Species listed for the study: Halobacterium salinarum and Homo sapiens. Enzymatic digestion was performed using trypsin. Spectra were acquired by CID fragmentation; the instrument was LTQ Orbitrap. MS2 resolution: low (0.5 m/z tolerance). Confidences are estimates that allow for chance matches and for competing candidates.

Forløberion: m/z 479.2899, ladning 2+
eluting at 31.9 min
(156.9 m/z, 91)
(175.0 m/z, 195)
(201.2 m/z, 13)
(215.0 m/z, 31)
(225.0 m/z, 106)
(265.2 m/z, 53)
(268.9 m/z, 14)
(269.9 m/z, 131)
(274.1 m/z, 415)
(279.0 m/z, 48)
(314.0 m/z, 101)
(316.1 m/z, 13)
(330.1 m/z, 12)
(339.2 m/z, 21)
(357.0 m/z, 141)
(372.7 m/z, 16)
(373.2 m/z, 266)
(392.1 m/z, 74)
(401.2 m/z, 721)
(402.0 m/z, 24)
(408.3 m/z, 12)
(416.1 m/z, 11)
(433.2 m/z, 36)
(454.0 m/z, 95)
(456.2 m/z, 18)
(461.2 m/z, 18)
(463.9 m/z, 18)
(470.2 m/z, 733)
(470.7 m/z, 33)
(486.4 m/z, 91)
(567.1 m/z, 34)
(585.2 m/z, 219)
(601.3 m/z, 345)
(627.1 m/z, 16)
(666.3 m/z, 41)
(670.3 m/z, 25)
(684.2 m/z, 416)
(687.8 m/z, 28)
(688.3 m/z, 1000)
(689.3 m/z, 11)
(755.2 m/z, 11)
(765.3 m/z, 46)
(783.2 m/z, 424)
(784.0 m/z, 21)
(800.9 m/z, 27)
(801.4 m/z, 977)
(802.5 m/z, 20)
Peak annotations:
- y1 +R, 175.0
- y2 +V, 274.1
- y3 +V, 373.2
- y4 +L, 486.4
- y5 +D, 601.3
- y6 +S, 688.3
- y7 +L, 801.4
- y7^2+, 401.2
- b2 +GV, 156.9
- b3 +L, 269.9
- b4 +S, 357.0
- b6 +DL, 585.2
- b7 +V, 684.2
- b8 +V, 783.2
- y6-H2O, 670.3
- b4-H2O, 339.2
- b5-H2O, 454.0
- b6-H2O, 567.1
- b7-H2O, 666.3
- b8-H2O, 765.3
- precursor-H2O^2+, 470.2
- y6 iso1, 689.3
- y7 iso1, 802.5
Best candidate: GVLSDLVVR
Certainty: 0.99
Formula: C42H76N12O13 | Intensity explained: 90% | Bond coverage: 7 of 8 | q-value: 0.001 | Taxon: Halobacterium salinarum | Precursor neutral mass: 956.565 Da | Stretches of unproven order: G1-V2